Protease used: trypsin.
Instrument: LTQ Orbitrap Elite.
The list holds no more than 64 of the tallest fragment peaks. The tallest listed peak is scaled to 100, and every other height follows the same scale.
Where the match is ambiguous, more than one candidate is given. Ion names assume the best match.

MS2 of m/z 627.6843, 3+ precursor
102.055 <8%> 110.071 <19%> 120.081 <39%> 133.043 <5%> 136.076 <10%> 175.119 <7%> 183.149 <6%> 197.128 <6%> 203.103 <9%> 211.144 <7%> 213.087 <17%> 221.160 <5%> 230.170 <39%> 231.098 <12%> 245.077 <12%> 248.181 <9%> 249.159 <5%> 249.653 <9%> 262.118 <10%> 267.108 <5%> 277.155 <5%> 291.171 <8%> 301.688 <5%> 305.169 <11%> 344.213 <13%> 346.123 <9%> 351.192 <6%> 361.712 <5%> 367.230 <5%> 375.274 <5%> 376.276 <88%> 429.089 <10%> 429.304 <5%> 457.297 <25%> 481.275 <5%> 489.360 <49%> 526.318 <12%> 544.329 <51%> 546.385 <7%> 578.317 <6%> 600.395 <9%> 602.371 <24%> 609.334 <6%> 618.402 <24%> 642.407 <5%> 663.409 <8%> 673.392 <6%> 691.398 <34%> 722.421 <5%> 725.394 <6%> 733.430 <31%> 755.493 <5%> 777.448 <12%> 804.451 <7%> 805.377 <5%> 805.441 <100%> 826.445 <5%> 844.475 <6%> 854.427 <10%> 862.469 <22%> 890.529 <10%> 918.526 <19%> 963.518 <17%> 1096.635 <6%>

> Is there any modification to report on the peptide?
Yes, list a TMT 6/10/11-plex tag on the N-terminus and a TMT 6/10/11-plex tag on K12.

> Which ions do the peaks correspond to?
376.276 is y1 | 489.360 is y2 | 618.402 is y3 | 733.430 is y4 | 862.469 is y5 | 963.518 is y6 | 344.213 is b1 | 457.297 is b2 | 544.329 is b3 | 691.398 is b4 | 805.441 is b5 | 918.526 is b6 | 600.395 is y3-H2O | 526.318 is b3-H2O | 673.392 is b4-H2O | 429.304 is a2 | 777.448 is a5 | 890.529 is a6 | 203.103 is internal-TE-CO | 213.087 is internal-TE-H2O | 231.098 is internal-TE | 245.077 is internal-ED | 262.118 is internal-FN | 346.123 is internal-TED | 102.055 is E immonium | 120.081 is F immonium | 230.170 is tag ion

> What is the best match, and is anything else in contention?
[TMT6plex]-NLSFNITEDELK[TMT6plex] (confidence 0.99)

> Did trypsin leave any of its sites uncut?
There are none.

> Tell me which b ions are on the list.
b1, b2, b3, b4, b5 and b6.

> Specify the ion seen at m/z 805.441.
m/z 805.441 is identified as b5, representing the first 5 residues (NLSFN), charge 1+.

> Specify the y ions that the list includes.
y1, y2, y3, y4, y5 and y6.